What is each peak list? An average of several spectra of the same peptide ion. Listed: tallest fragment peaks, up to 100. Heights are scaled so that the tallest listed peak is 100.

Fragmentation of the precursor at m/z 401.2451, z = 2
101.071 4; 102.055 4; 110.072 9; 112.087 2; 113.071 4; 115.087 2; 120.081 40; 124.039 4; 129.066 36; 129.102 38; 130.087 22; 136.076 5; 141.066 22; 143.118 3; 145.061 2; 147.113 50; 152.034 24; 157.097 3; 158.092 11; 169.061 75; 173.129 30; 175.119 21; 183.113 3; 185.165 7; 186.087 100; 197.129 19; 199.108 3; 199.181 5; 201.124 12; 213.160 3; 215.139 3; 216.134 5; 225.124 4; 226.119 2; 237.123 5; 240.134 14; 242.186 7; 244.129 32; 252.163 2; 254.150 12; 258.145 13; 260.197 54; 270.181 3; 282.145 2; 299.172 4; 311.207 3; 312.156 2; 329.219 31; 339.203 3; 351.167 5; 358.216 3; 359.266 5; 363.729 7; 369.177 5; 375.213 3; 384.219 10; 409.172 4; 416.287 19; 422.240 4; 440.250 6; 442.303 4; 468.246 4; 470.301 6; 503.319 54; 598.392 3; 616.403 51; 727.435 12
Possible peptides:
#1 GQLSGVIK (0.99)
Molecular formula: C35H64N10O11 | Theoretical neutral mass: 800.4756 Da | Share of listed intensity explained: 67% | Backbone bonds with an ion: 6 of 7 | Organism: Escherichia coli
Assignments: 101.07 Imm-Q, 129.10 y1-H2O+, 130.09 y1-NH3+, 145.06 internal-SG, 147.11 y1+, 157.10 internal-GV, 158.09 a2+, 169.06 b2-NH3+, 173.13 internal-LS-CO, 183.11 internal-LS-H2O, 185.17 internal-VI-CO, 186.09 b2+, 201.12 internal-LS, 213.16 internal-VI, 226.12 internal-SGV-H2O, 240.13 internal-LSG-H2O, 242.19 y2-H2O+, 244.13 internal-SGV, 252.16 y5++, 258.15 internal-LSG, 260.20 y2+, 270.18 internal-GVI, 282.15 b3-NH3+, 299.17 b3+, 359.27 y3+, 363.73 y7-H2O++, 369.18 b4-NH3+, 416.29 y4+, 503.32 y5+, 598.39 y6-H2O+, 616.40 y6+, 727.44 y7-NH3+

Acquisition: Sample from Escherichia coli. Fragmentation by HCD.